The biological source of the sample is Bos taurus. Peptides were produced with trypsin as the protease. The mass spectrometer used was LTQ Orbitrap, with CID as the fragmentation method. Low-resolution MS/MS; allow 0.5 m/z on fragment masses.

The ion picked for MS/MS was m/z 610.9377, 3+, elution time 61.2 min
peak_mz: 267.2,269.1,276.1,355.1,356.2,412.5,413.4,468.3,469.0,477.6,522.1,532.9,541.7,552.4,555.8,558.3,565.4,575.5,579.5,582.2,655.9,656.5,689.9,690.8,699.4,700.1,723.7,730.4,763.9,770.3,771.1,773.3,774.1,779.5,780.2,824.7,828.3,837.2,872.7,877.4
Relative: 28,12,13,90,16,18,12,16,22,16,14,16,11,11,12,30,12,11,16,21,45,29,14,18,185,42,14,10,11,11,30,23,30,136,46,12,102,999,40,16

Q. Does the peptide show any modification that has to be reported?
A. Yes, report carbamidomethylation on C4.

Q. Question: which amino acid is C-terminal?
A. Lysine, written K.

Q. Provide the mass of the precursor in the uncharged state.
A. In daltons, 1829.791, from (m/z − 1.00728) × 3.

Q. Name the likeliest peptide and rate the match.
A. SADC[Carbamidomethyl]SVEEEPWKHEK, very strong

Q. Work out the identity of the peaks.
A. 655.9: y10++, 699.4: y11++, 779.5: y12++, 837.2: y13++, 558.3: y13+++, 872.7: y14++, 582.2: y14+++, 828.3: y13-H2O++ or y13-NH3++

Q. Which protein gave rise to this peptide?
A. Amino acid transporter (SLC1A2, A0AAA9S3R5), residues 604 to 618.